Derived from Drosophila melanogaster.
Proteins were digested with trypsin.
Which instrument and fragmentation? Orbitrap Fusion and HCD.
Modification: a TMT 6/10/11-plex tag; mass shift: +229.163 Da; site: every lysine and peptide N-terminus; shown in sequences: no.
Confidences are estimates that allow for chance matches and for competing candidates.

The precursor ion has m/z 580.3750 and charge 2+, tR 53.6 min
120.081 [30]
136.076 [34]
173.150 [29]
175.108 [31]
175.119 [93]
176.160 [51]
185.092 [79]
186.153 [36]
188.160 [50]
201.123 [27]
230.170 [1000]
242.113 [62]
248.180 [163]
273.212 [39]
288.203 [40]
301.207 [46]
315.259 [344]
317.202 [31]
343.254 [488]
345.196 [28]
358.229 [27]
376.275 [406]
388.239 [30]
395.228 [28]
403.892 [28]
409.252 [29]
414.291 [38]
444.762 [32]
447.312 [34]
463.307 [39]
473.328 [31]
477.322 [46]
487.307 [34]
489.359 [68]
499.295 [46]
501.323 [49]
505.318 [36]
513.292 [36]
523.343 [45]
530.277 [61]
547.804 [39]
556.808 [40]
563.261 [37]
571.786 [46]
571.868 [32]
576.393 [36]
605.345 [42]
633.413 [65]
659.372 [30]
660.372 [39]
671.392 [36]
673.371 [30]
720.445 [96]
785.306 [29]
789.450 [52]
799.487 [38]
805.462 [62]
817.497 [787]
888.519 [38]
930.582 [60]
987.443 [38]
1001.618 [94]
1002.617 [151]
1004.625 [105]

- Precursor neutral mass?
  Mass (neutral) 1158.735 Da, computed as (m/z − 1.00728) × 2.

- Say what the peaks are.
  376.275 y1, 489.359 y2, 576.393 y3, 633.413 y4, 720.445 y5, 817.497 y6, 409.252 y6 2+, 343.254 b1, 671.392 b5, 799.487 y6-H2O, 315.259 a1, 571.868 precursor-NH3 2+, 185.092 internal-PS, 201.123 internal-SL, 242.113 internal-PSG, 230.170 tag ion

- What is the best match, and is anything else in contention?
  {"LPSGSLK": 0.99}

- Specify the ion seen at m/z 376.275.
  m/z: 376.275 | Ion: y1 | Description: the last residue (K), charge 1+

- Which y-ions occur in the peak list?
  y1, y2, y3, y4, y5 and y6.

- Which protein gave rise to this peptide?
  LD01527p (ssp3, Q9VJ35), residues 855 to 861; it is shared, with other genes numbering 1.